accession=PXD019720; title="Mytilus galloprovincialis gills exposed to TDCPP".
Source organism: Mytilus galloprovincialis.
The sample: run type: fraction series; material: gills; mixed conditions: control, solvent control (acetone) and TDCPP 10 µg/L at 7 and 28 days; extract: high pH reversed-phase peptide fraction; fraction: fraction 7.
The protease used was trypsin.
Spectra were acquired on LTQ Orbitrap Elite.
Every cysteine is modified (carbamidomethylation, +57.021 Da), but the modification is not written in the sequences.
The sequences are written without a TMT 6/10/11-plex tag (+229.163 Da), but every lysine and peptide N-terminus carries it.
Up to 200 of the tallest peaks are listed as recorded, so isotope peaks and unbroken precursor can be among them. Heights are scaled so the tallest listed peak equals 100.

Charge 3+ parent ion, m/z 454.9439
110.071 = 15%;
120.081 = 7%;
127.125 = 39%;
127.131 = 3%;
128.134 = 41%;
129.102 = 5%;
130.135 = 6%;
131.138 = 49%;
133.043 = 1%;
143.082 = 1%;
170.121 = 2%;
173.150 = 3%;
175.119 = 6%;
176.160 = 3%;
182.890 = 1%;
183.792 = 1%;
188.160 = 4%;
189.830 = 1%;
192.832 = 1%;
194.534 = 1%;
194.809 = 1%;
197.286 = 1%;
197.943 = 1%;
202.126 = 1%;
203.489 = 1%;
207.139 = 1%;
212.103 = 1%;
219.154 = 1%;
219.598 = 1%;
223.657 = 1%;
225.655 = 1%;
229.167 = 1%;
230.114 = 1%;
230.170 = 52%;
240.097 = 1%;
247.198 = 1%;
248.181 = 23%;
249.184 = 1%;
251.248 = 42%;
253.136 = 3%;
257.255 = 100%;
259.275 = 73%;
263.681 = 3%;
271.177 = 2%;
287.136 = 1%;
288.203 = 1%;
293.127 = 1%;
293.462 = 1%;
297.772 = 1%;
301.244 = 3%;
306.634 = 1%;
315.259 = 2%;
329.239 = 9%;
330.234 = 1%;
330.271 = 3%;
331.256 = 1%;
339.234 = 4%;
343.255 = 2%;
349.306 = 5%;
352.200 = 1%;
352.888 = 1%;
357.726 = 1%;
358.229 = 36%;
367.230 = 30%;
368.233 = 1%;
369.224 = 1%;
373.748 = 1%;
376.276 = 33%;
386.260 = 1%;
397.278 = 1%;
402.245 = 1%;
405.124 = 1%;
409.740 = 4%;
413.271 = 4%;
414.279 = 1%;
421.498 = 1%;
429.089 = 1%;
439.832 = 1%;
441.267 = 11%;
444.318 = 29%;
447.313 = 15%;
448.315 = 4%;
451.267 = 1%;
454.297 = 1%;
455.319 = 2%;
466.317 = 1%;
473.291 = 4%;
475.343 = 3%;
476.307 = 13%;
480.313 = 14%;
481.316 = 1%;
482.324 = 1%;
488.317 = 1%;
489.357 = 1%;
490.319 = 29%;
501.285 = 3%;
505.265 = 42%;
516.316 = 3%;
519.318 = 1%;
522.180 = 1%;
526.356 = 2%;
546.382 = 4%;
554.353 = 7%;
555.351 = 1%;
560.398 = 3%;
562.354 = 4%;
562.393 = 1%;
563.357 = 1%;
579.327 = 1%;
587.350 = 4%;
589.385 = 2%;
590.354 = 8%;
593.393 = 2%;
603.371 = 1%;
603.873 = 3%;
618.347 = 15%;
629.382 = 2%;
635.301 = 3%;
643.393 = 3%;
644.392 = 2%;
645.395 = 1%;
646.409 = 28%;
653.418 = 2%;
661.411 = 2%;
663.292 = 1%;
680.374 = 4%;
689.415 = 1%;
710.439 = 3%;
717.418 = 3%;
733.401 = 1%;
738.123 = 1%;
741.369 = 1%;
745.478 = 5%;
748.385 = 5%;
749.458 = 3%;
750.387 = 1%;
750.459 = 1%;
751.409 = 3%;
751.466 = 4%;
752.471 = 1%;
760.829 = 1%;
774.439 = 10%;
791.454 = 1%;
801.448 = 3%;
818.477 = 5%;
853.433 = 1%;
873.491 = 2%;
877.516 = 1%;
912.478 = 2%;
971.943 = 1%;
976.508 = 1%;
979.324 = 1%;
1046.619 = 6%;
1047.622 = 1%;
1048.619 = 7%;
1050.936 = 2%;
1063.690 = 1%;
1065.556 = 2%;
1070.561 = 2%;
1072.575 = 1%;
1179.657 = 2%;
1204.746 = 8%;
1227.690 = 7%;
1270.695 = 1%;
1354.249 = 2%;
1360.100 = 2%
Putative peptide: QM(+15.99)IVGVNK
Probability: 99%
Alternatives: -
Modifications: oxidation on M2 | Calculated mass: 1361.8107 Da | Intensity explained: 41% | Bonds covered: 7 of 7 | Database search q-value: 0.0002 | Precursor neutral mass: 1361.810 Da | Order taken from the database: none
Peak labels:
127.125,reporter ion
127.131,reporter ion
128.134,reporter ion
130.135,reporter ion
131.138,reporter ion
230.170,cleaved tag
330.234,a1+
358.229,b1+
376.276,y1+
441.267,b2-CH4SO+
473.291,y2-NH3+
490.319,y2+
505.265,b2+
554.353,b3-CH4SO+
555.351,b3-CH4SO+ isotope
589.385,y3+
590.354,a3+
618.347,b3+
629.382,y4-NH3+
646.409,y4+
653.418,b4-CH4SO+
710.439,b5-CH4SO+
717.418,b4+
745.478,y5+
774.439,b5+